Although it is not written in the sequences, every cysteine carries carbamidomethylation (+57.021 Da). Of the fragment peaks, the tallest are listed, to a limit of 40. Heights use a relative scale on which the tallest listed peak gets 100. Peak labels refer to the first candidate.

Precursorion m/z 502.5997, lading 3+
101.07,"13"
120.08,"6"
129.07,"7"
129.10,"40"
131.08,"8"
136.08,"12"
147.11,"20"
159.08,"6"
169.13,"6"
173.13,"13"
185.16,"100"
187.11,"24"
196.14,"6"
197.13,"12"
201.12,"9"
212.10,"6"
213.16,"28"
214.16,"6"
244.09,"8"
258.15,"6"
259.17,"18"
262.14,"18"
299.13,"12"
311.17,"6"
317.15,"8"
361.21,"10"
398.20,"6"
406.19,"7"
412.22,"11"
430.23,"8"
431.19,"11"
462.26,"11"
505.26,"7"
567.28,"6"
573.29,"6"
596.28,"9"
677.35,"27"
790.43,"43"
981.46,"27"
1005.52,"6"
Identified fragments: y1-18 at 129.10, y1 at 147.11, y2 at 262.14, y4 at 406.19, y5 at 505.26, y10 at 1005.52
Sequence: NSSLVSGDKIVSGDK [0.90]
Mods: none
Monoisotopic mass: 1504.7733 Da

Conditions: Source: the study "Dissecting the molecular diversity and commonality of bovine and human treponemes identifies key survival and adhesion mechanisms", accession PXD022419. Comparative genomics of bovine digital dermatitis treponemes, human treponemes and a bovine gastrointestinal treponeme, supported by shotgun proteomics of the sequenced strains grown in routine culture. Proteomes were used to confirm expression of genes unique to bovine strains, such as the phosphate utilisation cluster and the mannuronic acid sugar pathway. Conditions of this sample: material: cell pellet. The digesting enzyme was trypsin. Instrument | Q Exactive.